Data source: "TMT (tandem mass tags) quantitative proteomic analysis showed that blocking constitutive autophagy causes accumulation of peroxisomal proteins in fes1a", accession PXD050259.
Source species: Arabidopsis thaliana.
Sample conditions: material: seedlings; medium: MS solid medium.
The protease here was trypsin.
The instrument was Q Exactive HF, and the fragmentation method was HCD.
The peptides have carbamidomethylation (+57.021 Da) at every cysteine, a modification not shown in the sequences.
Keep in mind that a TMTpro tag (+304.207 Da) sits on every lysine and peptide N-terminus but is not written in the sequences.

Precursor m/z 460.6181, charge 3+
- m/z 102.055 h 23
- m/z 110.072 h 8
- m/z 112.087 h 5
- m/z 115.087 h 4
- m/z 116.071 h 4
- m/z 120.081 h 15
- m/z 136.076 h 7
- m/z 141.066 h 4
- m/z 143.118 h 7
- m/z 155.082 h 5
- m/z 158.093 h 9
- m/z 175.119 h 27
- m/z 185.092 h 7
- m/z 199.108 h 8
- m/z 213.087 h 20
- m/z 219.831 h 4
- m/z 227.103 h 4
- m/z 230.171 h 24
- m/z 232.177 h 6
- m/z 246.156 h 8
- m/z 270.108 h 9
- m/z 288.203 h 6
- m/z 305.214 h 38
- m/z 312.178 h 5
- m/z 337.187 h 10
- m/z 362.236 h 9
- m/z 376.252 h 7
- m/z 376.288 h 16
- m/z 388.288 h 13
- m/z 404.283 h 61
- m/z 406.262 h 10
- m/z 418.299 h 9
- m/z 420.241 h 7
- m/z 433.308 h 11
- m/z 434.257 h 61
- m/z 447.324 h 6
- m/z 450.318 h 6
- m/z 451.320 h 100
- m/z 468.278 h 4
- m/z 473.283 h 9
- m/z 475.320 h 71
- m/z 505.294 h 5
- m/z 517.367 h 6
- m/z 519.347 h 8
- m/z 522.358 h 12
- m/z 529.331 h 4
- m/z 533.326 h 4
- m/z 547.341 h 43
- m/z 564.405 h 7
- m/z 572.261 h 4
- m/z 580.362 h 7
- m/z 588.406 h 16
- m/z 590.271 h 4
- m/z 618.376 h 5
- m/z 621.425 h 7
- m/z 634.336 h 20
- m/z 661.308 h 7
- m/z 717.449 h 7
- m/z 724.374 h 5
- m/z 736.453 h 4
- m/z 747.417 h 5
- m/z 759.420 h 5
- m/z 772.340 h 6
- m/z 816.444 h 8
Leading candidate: ELPDGLK (confidence 95%)
Molecular formula: C50[13C]14H108N10[15N]4O18 | Mass error: +0.5 ppm | Matched intensity: 40% | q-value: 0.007 | Stretches of unproven order: none
Matched peaks: [(451.320, "y1"), (564.405, "y2"), (621.425, "y3"), (736.453, "y4"), (246.156, "y4^3+"), (434.257, "b1"), (547.341, "b2"), (759.420, "b4"), (816.444, "b5"), (433.308, "y1-H2O"), (529.331, "b2-H2O"), (406.262, "a1"), (519.347, "a2"), (270.108, "int. PDG"), (102.055, "imm E"), (305.214, "whole tag")]